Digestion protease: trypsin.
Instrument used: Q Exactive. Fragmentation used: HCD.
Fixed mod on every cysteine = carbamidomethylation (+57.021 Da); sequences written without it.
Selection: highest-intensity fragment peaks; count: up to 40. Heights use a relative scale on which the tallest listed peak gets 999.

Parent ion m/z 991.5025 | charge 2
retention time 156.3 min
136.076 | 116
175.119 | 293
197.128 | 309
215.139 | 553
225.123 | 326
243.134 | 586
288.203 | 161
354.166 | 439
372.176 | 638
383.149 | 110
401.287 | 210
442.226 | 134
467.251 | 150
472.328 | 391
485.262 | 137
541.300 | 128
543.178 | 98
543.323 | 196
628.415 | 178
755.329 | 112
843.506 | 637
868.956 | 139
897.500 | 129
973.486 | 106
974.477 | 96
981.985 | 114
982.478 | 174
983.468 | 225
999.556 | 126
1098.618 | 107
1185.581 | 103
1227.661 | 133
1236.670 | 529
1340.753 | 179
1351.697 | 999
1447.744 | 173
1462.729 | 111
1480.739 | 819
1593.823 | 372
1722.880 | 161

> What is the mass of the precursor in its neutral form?
1980.990 Da; that is (m/z − 1.00728) times 2.

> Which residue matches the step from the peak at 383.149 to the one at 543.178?
A gap of 160.029 fits cysteine (C) with carbamidomethylation, residue mass 160.031.

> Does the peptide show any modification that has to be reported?
None.

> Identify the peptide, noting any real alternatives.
{"MNHCVLEVEVIDAPTVR": "90%"}

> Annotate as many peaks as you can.
175.119: y(1), 543.323: y(5), 999.556: y(9), 1098.618: y(10), 1227.661: y(11), 1340.753: y(12), 868.956: y(15)++, 383.149: b(3), 543.178: b(4), 755.329: b(6), 541.300: y(10)-NH3++, 982.478: precursor-H2O++

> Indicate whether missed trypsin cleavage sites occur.
Zero missed sites.

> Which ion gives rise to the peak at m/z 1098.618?
The ion y(10) accounts for m/z 1098.618: the last 10 residues (VEVIDAPTVR), charge 1+.